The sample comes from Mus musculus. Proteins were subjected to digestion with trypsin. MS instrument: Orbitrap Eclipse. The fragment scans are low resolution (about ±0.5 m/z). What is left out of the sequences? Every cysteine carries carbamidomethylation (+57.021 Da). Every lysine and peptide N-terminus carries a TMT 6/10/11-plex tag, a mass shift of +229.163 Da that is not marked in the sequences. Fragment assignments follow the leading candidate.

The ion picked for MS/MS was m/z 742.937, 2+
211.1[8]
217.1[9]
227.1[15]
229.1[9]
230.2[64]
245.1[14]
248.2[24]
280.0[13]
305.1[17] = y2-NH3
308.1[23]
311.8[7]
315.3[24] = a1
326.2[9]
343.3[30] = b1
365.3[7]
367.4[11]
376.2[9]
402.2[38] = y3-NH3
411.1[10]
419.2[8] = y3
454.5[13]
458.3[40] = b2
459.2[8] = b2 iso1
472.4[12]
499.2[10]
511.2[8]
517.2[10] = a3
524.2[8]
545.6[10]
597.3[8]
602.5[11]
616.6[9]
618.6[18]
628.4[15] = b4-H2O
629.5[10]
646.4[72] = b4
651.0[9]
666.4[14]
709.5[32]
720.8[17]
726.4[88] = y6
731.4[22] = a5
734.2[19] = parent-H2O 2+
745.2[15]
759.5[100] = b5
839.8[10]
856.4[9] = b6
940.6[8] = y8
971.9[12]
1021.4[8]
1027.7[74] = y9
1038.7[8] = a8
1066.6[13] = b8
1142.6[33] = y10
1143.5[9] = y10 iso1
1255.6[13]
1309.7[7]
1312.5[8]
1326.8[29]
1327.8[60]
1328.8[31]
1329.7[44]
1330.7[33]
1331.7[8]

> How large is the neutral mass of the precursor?
1483.859 Da, where the mass equals 2 times (m/z − 1.00728).

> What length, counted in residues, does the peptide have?
Residues: 11.

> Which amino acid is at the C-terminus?
Arginine (R)

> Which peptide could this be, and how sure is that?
{"LDSTIPPLPFR": 0.99}